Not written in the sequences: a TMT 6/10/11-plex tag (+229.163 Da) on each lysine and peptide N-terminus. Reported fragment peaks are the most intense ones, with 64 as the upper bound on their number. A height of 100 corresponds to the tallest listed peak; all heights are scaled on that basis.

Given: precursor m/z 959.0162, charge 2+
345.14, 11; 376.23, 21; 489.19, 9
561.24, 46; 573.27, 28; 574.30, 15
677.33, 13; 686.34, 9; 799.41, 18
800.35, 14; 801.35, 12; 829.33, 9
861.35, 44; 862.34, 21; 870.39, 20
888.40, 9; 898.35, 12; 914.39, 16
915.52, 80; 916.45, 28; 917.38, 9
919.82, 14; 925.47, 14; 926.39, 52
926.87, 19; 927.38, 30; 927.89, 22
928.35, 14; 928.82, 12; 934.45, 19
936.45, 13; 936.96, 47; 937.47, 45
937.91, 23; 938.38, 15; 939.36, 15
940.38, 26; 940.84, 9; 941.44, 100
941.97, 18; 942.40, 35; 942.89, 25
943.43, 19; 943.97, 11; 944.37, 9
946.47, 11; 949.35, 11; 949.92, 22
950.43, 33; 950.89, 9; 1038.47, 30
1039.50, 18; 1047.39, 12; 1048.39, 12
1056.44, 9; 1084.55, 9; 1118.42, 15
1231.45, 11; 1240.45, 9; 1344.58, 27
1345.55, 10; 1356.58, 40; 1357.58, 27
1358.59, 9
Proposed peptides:
1. DTN[Deamidated]GSQFFITTVK, probability 25%
2. DLDLLASVPSPSSSGSR, probability 25%
Neutral mass: 1916.018 Da
Fragment ions for the first candidate: b1 345.14, y1 376.23, b3 561.24, y4 or a5 677.33, y6 937.47, precursor-H2O^2+ 949.92, y7 1084.55, b9 1240.45, y10 1356.58, y10 isotope 1357.58

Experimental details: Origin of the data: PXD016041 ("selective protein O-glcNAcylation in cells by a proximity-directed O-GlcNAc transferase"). Organism(s): Homo sapiens. The study tests whether fusing a nanobody (against GFP or the EPEA tag) to a truncated O-GlcNAc transferase, OGT(4), directs O-GlcNAc onto selected target proteins in human cells without broadly changing global O-GlcNAc levels. Chemical proteomics and glycoproteomics compare nanobody-OGT(4) with global O-GlcNAc elevation. Digestion: trypsin. These are CID spectra acquired on LTQ Orbitrap. Fragments were measured at unit resolution, so match them within 0.5 m/z.